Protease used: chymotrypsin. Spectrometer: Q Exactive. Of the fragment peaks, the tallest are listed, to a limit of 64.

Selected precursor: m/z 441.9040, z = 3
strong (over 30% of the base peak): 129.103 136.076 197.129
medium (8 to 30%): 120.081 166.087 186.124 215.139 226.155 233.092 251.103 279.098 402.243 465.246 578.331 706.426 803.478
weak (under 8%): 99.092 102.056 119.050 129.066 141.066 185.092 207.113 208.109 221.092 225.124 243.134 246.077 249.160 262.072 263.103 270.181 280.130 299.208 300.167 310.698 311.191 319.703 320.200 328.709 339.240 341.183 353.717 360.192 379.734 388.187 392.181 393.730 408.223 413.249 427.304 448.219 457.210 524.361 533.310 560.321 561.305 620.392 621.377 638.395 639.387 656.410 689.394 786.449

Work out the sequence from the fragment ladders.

Precursor (3+) at m/z 441.9040: neutral mass 1322.690 Da.

y ladder, read from the C-terminal end, beginning with water plus a proton (19.018):
y1 166.087: +147.069 = F
y2 280.130: +114.043 = N
y3 408.223: +128.093 = K
y4 465.246: +57.023 = G
y5 578.331: +113.085 = L/I
y6 706.426: +128.095 = K
y7 803.478: +97.052 = P
Intact peptide (MH+) less the final y ion: 520.22 = a gap that this step does not resolve

The steps fix [520.22 Da]PKLGKNF, where a mass stands for residues that they leave open. I and L are not distinguished.

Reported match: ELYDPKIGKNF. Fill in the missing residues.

ELYD weighs 520.217, for the gap of 520.22.
Calculated mass 1322.687 Da; observed 1322.690 Da.

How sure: 99%
Identified fragments: 166.087 -> y1; 280.130 -> y2; 408.223 -> y3; 465.246 -> y4; 578.331 -> y5; 706.426 -> y6; 353.717 -> y6(2+); 803.478 -> y7; 402.243 -> y7(2+); 243.134 -> b2; 263.103 -> y2-NH3; 448.219 -> y4-NH3; 561.305 -> y5-NH3; 689.394 -> y6-NH3; 786.449 -> y7-NH3; 393.730 -> y7-NH3(2+); 225.124 -> b2-H2O; 388.187 -> b3-H2O; 102.056 -> a1; 215.139 -> a2; 186.124 -> int GK; 226.155 -> int PK; 251.103 -> int YD-CO; 279.098 -> int YD; 299.208 -> int KIG; 300.167 -> int GKN; 339.240 -> int PKI; 341.183 -> int DPK; 392.181 -> int LYD; 413.249 -> int IGKN; 427.304 -> int KIGK; 524.361 -> int PKIGK; 638.395 -> int PKIGKN; 120.081 -> imm F; 136.076 -> imm Y